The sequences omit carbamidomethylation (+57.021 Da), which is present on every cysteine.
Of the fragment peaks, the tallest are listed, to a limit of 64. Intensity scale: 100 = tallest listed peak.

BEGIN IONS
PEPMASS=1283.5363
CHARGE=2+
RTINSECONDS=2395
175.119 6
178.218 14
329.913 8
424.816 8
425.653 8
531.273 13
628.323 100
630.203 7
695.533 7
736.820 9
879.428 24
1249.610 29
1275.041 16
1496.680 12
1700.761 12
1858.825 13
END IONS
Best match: CTCSAQGTGFSCPSSVGGHPPQMR
Confidence: 90%
Modifications: only the fixed ones | Bond coverage: 8 of 23 | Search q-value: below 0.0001 | From protein: ATP-binding cassette sub-family A member 2 (ABCA2, Q9BZC7) | Neutral mass: 2565.058 Da | Residues the ladder does not order: C1-Q6, G7-T8, G9-F10, S11-C12, P13-V16, G17-H19, P21-M23
Peak labels:
| m/z | ion |
|---|---|
| 628.32 | y5 |
| 1249.61 | y12 |
| 879.43 | y8 |
| 1275.04 | prec-NH3^2 |
| 531.27 | y4 |
| 1858.83 | y18 |
| 1496.68 | y14 |
| 1700.76 | y16 |
| 175.12 | y1 |

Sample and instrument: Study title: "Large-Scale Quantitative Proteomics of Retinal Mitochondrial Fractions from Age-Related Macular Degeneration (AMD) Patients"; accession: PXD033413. The sample was taken from Homo sapiens. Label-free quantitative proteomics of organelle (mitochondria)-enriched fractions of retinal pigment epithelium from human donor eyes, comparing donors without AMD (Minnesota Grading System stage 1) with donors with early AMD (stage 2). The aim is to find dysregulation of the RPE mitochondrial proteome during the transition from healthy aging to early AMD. Sample conditions: material: retinal pigment epithelium, organelle-enriched fraction; clinical group: early AMD (Minnesota Grading System stage 2). Digestion: trypsin. Recorded on Orbitrap Fusion Lumos.